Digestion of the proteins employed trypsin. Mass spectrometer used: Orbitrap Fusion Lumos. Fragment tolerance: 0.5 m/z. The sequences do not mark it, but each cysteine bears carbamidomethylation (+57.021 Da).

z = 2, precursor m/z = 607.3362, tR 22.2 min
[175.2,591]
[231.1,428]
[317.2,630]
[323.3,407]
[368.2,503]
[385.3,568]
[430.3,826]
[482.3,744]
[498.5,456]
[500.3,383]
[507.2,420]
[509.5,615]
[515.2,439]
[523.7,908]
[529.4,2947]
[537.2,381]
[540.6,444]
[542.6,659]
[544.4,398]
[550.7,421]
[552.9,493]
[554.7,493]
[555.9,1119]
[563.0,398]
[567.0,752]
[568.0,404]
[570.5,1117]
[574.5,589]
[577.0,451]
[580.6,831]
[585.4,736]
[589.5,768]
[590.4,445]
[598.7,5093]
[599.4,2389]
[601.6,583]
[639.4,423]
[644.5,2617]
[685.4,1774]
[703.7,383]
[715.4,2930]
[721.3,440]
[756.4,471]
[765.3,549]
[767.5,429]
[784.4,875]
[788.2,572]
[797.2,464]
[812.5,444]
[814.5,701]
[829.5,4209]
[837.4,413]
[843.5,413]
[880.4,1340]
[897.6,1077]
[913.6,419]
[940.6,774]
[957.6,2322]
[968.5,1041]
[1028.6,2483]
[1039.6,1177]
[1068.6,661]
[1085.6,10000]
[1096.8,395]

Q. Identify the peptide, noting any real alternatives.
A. KGAQNADVIAAR
Est. probability: 0.99

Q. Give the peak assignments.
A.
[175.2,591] [y1]
[231.1,428] [unknown]
[317.2,630] [y3]
[323.3,407] [unknown]
[368.2,503] [b4-NH3]
[385.3,568] [b4]
[430.3,826] [y4]
[482.3,744] [b5-NH3]
[498.5,456] [unknown]
[500.3,383] [unknown]
[507.2,420] [unknown]
[509.5,615] [unknown]
[515.2,439] [unknown]
[523.7,908] [unknown]
[529.4,2947] [y5]
[537.2,381] [unknown]
[540.6,444] [unknown]
[542.6,659] [unknown]
[544.4,398] [unknown]
[550.7,421] [unknown]
[552.9,493] [unknown]
[554.7,493] [unknown]
[555.9,1119] [unknown]
[563.0,398] [unknown]
[567.0,752] [unknown]
[568.0,404] [unknown]
[570.5,1117] [b6]
[574.5,589] [unknown]
[577.0,451] [unknown]
[580.6,831] [unknown]
[585.4,736] [unknown]
[589.5,768] [unknown]
[590.4,445] [unknown]
[598.7,5093] [parent-H2O^2]
[599.4,2389] [unknown]
[601.6,583] [unknown]
[639.4,423] [unknown]
[644.5,2617] [y6]
[685.4,1774] [b7]
[703.7,383] [unknown]
[715.4,2930] [y7]
[721.3,440] [unknown]
[756.4,471] [unknown]
[765.3,549] [unknown]
[767.5,429] [b8-NH3]
[784.4,875] [b8]
[788.2,572] [unknown]
[797.2,464] [unknown]
[812.5,444] [y8-NH3]
[814.5,701] [unknown]
[829.5,4209] [y8]
[837.4,413] [unknown]
[843.5,413] [unknown]
[880.4,1340] [unknown]
[897.6,1077] [b9]
[913.6,419] [unknown]
[940.6,774] [unknown]
[957.6,2322] [y9]
[968.5,1041] [b10]
[1028.6,2483] [y10]
[1039.6,1177] [b11]
[1068.6,661] [y11-NH3]
[1085.6,10000] [y11]
[1096.8,395] [unknown]

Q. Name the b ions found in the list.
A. b4, b6, b7, b8, b9, b10 and b11.